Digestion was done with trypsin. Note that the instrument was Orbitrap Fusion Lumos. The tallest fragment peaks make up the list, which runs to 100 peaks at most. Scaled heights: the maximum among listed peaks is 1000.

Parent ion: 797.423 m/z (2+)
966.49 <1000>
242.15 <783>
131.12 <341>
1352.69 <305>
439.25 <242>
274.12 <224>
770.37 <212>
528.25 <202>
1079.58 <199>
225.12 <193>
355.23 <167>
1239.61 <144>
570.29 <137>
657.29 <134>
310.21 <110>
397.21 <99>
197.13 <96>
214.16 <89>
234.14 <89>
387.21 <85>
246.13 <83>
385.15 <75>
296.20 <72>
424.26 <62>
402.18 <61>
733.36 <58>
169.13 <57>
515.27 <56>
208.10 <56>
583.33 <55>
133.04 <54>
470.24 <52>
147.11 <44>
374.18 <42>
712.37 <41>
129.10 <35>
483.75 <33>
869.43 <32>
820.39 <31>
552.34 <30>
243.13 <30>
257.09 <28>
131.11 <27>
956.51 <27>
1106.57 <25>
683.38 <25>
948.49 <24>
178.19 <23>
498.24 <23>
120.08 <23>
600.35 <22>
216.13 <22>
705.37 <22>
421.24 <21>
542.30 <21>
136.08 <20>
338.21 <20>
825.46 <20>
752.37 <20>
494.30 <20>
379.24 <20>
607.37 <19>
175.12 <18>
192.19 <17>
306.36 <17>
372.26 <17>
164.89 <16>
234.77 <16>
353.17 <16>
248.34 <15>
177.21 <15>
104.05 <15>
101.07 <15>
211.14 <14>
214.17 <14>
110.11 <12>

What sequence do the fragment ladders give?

The 2+ precursor ion, m/z 797.423, has neutral mass 1592.831 Da.

y ladder, starting at 19.018 for water plus a proton, read from the C-terminus:
y1 147.11: +128.09 = K
y2 234.14: +87.03 = S
y3 397.21: +163.07 = Y
y4 528.25: +131.04 = M
y5 657.29: +129.04 = E
y6 770.37: +113.08 = L/I
y7 869.43: +99.06 = V
y8 966.49: +97.06 = P
y9 1079.58: +113.09 = L/I
y10 1239.61: +160.03 = C(+57.02)
y11 1352.69: +113.08 = L/I
Going from the last y ion to the whole peptide (MH+): 241.15 = a gap (could be L/I + Q, in either order)

b series from the N-terminal end, starting value H+ (1.007):
b2 242.15: +241.14 = a gap (could be L/I + Q, in either order)
b3 355.23: +113.08 = L/I
b4 515.27: +160.04 = C(+57.02)

These singly charged ions give only part of the sequence: [241.14]LC(+57.02)LPVLEMYSK. Mass does not tell L from I, so L stands for either.

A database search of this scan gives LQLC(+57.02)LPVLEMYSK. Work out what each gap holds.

Gap 241.14 -> LQ (241.143)
Whole peptide: calculated 1592.831 Da, measured 1592.831.

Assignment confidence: 0.99
Peak annotations: imm Q (101.07), imm M (104.05), y(1)-H2O (129.10), imm C(cam) (133.04), imm Y (136.08), y(1) (147.11), internal PV-CO (169.13), internal PV (197.13), internal LP (211.14), a(2) (214.16), y(2)-H2O (216.13), b(2)-NH3 (225.12), y(2) (234.14), b(2) (242.15), internal LC(+57.02)-CO (246.13), internal LC(+57.02) (274.12), internal LPV (310.21), b(3)-NH3 (338.21), b(3) (355.23), internal LEM (374.18), internal LC(+57.02)L (387.21), y(3) (397.21), internal QLC(+57.02) (402.18), internal PVLE (439.25), internal C(+57.02)LPV (470.24), y(8)²⁺ (483.75), b(4)-NH3 (498.24), b(4) (515.27), y(4) (528.25), internal PVLEM (570.29), y(5) (657.29), internal PVLEMY (733.36), y(6)-H2O (752.37), y(6) (770.37), y(7) (869.43), y(8)-H2O (948.49), y(8) (966.49), y(9) (1079.58), y(10) (1239.61), y(11) (1352.69)